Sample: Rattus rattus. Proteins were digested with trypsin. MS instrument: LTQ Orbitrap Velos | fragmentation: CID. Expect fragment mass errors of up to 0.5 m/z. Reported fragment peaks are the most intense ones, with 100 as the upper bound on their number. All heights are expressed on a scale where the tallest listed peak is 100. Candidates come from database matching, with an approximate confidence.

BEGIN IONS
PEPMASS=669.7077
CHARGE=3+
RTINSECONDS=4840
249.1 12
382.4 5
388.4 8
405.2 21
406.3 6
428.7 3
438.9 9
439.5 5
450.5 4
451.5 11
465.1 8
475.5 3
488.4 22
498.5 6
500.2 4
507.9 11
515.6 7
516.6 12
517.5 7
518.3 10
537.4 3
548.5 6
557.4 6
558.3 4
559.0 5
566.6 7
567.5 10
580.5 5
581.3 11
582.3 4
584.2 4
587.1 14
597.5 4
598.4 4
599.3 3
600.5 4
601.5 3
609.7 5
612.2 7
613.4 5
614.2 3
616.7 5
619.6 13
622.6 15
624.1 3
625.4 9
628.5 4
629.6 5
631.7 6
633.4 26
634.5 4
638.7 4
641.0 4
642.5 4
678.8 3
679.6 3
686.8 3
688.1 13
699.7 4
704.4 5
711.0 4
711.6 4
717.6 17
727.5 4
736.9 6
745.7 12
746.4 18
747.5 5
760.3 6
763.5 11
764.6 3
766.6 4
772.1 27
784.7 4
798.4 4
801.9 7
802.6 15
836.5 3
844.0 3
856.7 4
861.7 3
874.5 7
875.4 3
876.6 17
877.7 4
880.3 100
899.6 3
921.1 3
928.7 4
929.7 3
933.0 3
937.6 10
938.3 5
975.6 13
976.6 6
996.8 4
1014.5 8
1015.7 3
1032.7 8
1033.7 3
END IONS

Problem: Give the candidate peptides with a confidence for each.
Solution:
  [iTRAQ8plex]-TPFLLVGTQIDLRDD (99%)

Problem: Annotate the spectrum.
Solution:
249.1,y2
405.2,y3
518.3,y4
633.4,y5
746.4,y6
874.5,y7
488.4,y8^2
763.5,b4
876.6,b5
438.9,b5^2
567.5,b8^2
688.1,b10^2
745.7,b11^2
880.3,b13^2
937.6,b14^2
507.9,b7-18^2 or y9-18^2
975.6,y8 or b6
634.5,y5 13C
747.5,y6 13C
764.6,b4 13C
875.4,y7 13C
877.7,b5 13C